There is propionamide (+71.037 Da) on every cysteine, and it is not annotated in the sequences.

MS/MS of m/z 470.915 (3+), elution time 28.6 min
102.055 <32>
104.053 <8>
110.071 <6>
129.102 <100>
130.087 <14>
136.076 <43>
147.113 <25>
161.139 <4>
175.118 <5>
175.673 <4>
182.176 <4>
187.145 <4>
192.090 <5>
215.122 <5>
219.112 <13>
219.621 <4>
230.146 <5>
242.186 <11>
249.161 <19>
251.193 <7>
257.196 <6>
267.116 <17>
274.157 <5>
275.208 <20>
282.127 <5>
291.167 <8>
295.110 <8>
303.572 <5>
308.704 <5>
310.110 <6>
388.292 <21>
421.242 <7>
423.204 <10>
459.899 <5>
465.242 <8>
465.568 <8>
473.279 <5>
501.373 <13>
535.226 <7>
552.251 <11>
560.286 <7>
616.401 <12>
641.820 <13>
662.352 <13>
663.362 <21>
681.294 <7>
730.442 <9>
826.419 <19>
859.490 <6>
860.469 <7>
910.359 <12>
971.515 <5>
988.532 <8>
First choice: KYMEENDLLKK
Estimated probability: 0.99
Alternatives: n/a
PTMs: none; Chemical formula: C62H103N15O20S; Backbone bonds with an ion: 10 of 10; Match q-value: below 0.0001; Observed mass: 1409.723 Da; Stretches of unproven order: none
Peak identities: y1-H2O at 129.102, Imm-Y at 136.076, Imm-E at 102.055, y1 at 147.113, y3 at 388.292, y2 at 275.208, internal YM-CO at 267.116, y1-NH3 at 130.087, y4 at 501.373, y10++ at 641.820, y5 at 616.401, b7 at 910.359, internal LK at 242.186, b4 at 552.251, b3 at 423.204, y6 at 730.442, y8 at 988.532, Imm-M at 104.053, internal YM at 295.110, parent-NH3+++ at 465.242, y9++ at 560.286, b4-NH3 at 535.226, y4++ at 251.193, y7-H2O++ at 421.242, b5 at 681.294, y2-H2O at 257.196, y7 at 859.490, y8-NH3 at 971.515, y5++ at 308.704, b2-H2O at 274.157

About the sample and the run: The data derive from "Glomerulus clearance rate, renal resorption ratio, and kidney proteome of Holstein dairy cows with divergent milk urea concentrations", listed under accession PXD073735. This sample is of Bos taurus origin. The enzyme used for digestion was trypsin. Acquisition was done on Q Exactive HF.